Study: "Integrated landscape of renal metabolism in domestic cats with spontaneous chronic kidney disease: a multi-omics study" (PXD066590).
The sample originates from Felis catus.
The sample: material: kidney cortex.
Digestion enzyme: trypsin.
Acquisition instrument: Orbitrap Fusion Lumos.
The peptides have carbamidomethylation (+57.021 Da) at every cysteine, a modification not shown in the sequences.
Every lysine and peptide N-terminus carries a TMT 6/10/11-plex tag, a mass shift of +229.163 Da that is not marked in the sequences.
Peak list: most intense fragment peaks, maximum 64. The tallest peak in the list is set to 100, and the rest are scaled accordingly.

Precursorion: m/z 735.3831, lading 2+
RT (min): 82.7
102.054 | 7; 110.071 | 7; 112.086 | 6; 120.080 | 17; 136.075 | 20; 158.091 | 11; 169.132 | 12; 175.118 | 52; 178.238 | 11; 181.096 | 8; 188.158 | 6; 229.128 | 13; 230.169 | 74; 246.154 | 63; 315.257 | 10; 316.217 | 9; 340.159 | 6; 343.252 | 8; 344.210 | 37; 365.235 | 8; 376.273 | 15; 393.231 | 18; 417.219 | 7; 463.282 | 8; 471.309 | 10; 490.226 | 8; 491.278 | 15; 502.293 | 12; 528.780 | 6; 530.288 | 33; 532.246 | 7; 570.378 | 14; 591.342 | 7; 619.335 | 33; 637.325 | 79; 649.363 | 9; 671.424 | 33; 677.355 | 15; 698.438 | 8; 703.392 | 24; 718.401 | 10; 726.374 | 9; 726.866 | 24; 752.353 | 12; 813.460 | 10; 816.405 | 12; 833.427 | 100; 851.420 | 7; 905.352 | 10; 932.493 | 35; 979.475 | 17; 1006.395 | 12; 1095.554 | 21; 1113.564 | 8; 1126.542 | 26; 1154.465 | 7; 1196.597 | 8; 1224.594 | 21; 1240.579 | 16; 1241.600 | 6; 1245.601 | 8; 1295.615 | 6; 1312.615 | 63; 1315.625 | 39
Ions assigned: y1 +R 175.118 | y2 +A 246.154 | y5 +VYE 637.325 | y6 +D 752.353 | y7 +V 851.420 | y8 +Q 979.475 | y9 +F 1126.542 | b1 +N 344.210 | b2 +F 491.278 | b3 +Q 619.335 | b4 +V 718.401 | b5 +D 833.427 | b6 +V 932.493 | b7 +Y 1095.554 | b8 +E 1224.594 | y1-NH3 158.091 | y2-NH3 229.128 | b5-NH3 816.405 | a1 316.217 | a2 463.282 | a3 591.342 | a8 1196.597 | prec-H2O++ 726.374 | prec-NH3++ 726.866 | int FQVD 490.226 | imm. E 102.054 | imm. R-NH3 112.086 | imm. F 120.080 | imm. Y 136.075 | cleaved tag 230.169
Ranking:
1. NFQVDVYEAR - 0.99
Chemical formula: C63[13C]4H101N16[15N]O20
Bonds covered: 9 of 9
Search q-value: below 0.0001
Source protein: Kynurenine 3-monooxygenase (KMO, A0ABI7WF44)
Position in protein: 31-40
Protein's organism: Felis catus
Stretches of unproven order: none